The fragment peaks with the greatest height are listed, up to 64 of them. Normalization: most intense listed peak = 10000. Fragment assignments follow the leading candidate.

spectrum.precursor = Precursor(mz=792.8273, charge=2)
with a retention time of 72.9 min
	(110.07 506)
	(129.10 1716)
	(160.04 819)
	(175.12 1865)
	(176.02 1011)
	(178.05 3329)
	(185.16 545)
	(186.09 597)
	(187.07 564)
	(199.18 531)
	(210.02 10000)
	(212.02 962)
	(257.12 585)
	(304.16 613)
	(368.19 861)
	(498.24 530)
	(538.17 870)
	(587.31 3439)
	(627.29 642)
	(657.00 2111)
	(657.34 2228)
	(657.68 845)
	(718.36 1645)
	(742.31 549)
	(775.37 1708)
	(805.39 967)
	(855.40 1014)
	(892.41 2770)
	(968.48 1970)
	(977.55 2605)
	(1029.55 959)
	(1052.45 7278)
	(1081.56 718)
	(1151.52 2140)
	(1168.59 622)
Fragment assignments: y1 +R = 175.12 | y5 = 587.31 | y6 +M = 718.36 | y7 +S = 805.39 | y8 +S = 892.41 | y9 +C[Carbamidomethyl] = 1052.45 | y10 +V = 1151.52 | b2 +AD = 187.07
Top hit: ADSC[Carbamidomethyl]VC[Carbamidomethyl]SSMPDSLR, probability 0.99
Molecular formula: C60H101N19O25S3
Calculated monoisotopic mass: 1583.6378 Da
Mass error: +1.4 ppm
Cleavages seen: 8 of 13
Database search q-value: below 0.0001
From protein: protein-glutamate methylesterase (chpB, G3XD63)
Residues: 297-310
Stretches of unproven order: A1-D2, S3-C4, P10-L13
Likely also present: ANAC[Carbamidomethyl]SLLIDEHGER, 2+, precursor 792.88. Ions: b2 = 186.09 | b3 = 257.12 | y2 = 304.16 | y4 = 498.24 | y6 = 742.31 | y7 = 855.40 | y8 = 968.48 | y9 = 1081.56 | y10 = 1168.59

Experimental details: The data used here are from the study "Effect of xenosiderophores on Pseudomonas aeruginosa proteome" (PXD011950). The analysed material came from Pseudomonas aeruginosa PAO1. Conditions of this sample: strain: PAO1; material: cell lysate; medium: iron-starvation medium. Peptides were produced with trypsin as the protease. What were the spectra measured on? Q Exactive.